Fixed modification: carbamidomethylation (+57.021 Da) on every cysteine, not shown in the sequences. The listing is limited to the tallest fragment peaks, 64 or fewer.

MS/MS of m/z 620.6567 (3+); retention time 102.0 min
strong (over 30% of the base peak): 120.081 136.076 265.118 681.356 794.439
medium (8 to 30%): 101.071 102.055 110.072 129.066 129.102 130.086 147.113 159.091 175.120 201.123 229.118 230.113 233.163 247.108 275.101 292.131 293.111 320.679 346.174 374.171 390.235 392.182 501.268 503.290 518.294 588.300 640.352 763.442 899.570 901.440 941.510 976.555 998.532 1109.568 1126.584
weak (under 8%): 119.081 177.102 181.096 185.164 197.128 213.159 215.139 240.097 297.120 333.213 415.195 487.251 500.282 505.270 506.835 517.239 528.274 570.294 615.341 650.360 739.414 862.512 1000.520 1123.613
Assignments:
| m/z | ion |
|---|---|
| 147.113 | y1 +K |
| 333.213 | y3 +SV |
| 390.235 | y4 +G |
| 518.294 | y5 +Q |
| 681.356 | y6 +Y |
| 794.439 | y7 +I |
| 941.510 | y8 +F |
| 998.532 | y9 +G |
| 1126.584 | y10 +Q |
| 293.111 | b2 +EY |
| 392.182 | b3 +V |
| 505.270 | b4 +L |
| 129.102 | y1-H2O |
| 130.086 | y1-NH3 |
| 500.282 | y5-H2O |
| 501.268 | y5-NH3 |
| 1109.568 | y10-NH3 |
| 275.101 | b2-H2O |
| 374.171 | b3-H2O |
| 487.251 | b4-H2O |
| 588.300 | b5-H2O |
| 901.440 | b8-H2O |
| 102.055 | a1 |
| 265.118 | a2 |
| 185.164 | int(VL-CO) |
| 197.128 | int(LT-H2O) |
| 213.159 | int(VL) |
| 215.139 | int(LT) |
| 230.113 | int(TQ) |
| 292.131 | int(YQ) |
| 415.195 | int(TQQG) |
| 101.071 | imm(Q) |
| 120.081 | imm(F) |
| 136.076 | imm(Y) |
Rank 1: EYVLTQQGFIYQGSVK
Assignment confidence: very high, 99%
Alternatives: n/a
Calculated monoisotopic mass: 1858.9465 Da
Precursor error: +0.9 ppm
Matched intensity: 71%
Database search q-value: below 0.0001
Protein: Protein-glutamine gamma-glutamyltransferase 2 (Tgm2, P21981)
Location: 158-173
Taxon: Mus musculus
Precursor neutral mass: 1858.948 Da
Another precursor seems to contribute: APIRPDIVNFVHTNLR/3 at m/z 621.35, with y1 175.120, y4 503.290, y5 640.352, b6 650.360, b7 763.442, b8 862.512, b9 976.555

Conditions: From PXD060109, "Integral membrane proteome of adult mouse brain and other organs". In terms of species, the sample is from Mus musculus. Experimental condition: genotype: wild type; material: lung; extract: integral membrane fraction (carbonate-extracted); time: adult. For digestion, trypsin was used.